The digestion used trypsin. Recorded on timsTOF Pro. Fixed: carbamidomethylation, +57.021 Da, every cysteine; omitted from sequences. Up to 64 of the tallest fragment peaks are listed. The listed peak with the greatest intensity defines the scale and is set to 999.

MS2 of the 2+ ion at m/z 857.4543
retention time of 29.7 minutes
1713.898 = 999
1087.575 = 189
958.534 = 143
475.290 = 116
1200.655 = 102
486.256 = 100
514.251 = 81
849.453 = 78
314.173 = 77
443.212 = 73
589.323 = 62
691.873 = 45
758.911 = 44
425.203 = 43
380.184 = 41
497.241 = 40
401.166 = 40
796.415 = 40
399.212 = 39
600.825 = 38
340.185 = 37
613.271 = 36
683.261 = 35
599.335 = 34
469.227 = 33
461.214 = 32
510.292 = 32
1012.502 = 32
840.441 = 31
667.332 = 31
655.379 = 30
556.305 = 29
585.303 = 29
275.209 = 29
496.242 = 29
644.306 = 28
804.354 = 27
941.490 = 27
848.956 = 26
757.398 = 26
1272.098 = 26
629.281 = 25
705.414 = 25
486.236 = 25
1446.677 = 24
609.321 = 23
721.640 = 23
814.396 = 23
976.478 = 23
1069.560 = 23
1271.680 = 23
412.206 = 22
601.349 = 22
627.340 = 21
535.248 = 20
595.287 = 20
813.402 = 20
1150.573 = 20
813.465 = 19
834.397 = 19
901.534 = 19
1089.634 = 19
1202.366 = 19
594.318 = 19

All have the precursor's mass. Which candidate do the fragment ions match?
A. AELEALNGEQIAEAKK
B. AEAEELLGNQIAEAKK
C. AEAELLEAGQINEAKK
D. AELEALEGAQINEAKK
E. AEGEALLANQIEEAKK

The peptide is AELEALEGAQINEAKK (D). Counting the matched b and y ions gives 10 for A, 5 for B, 11 for C, 14 for D and 2 for E.

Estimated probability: 0.99
Peaks accounted for: 1713.898 is parent; 1087.575 is y(10); 958.534 is y(9); 475.290 is y(4); 1200.655 is y(11); 486.256 is a(5); 514.251 is b(5); 314.173 is b(3); 443.212 is b(4); 589.323 is y(5); 691.873 is y(13)-H2O++; 425.203 is b(4)-H2O; 600.825 is y(11)++; 1012.502 is b(10); 275.209 is y(2); 496.242 is b(5)-H2O; 941.490 is y(9)-NH3; 848.956 is parent-NH3++; 609.321 is b(6)-H2O; 1069.560 is y(10)-H2O; 1271.680 is y(12); 627.340 is b(6); 813.402 is b(8)